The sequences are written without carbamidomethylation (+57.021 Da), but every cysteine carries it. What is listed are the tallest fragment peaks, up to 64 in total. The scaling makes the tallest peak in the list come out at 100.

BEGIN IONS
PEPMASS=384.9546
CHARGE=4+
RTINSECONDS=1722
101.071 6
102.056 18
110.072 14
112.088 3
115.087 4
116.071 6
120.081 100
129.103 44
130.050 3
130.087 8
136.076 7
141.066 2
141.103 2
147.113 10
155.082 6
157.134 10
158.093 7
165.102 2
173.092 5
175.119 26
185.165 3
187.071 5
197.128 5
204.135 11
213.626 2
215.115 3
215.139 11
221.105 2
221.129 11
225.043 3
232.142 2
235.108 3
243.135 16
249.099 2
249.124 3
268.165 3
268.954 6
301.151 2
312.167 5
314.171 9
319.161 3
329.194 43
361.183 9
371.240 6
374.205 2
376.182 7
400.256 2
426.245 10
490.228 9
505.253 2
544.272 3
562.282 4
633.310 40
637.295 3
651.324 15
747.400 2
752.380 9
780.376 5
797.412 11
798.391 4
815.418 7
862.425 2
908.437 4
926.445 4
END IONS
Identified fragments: {"147.113": "y1 +K", "204.135": "y2 +G", "319.161": "y3 +N(deam)", "562.282": "y5 +DK", "747.400": "y7 +GK", "374.205": "y7++", "862.425": "y8 +D", "505.253": "y9++ +F", "243.135": "b2 +IE", "314.171": "b3 +A", "129.103": "y1-H2O", "130.087": "y1-NH3", "301.151": "y3-H2O", "544.272": "y5-H2O", "215.139": "a2", "102.056": "imm E", "120.081": "imm F"}
Putative peptide: IEAITFDGKDKN(deam)GK
Confidence: 98%
Modifications: deamidation on N12 | Formula: C67H109N17O24 | Precursor mass error: +4.0 ppm | Explained intensity: 41% | Backbone bonds with an ion: 9 of 13 | Neutral mass: 1535.789 Da

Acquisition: Recorded for this sample: material: cell pellet. Protease for the digest: trypsin. Data acquired on Q Exactive.